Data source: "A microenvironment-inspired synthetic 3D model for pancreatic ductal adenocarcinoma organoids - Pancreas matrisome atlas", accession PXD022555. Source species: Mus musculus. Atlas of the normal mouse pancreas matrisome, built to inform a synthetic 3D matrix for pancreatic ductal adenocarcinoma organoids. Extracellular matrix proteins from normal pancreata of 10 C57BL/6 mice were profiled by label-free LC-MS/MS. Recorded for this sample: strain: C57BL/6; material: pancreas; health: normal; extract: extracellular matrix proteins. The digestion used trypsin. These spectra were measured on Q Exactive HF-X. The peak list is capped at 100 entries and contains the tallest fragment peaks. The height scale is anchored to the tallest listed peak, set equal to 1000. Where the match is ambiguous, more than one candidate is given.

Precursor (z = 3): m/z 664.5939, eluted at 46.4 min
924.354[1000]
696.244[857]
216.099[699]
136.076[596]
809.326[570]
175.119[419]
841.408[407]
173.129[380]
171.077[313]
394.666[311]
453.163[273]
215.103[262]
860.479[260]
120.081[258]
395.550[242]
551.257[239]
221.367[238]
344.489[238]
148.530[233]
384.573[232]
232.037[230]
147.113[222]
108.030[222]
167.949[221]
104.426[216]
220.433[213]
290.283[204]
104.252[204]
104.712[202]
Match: TNVDQTM(ox)C(mmts)LDINEC(mmts)ER [probable, 90%]
Modified residues: oxidation on M7, methylthio (MMTS) blocking on C8 and methylthio (MMTS) blocking on C14 | Elemental formula: C75H126N22O31S5 | Theoretical neutral mass: 1990.7563 Da | Mass error: +1.8 ppm | Cleavages seen: 6 of 15 | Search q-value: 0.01 | Species: Mus musculus | Observed mass: 1990.760 Da | Residues the ladder does not order: T1-N2, V3-L9, N12-E13, C14-E15
Assignments: y1 = 175.119 | b2 = 216.099 | y3 = 453.163 | y5 = 696.244 | y6 = 809.326 | y7 = 924.354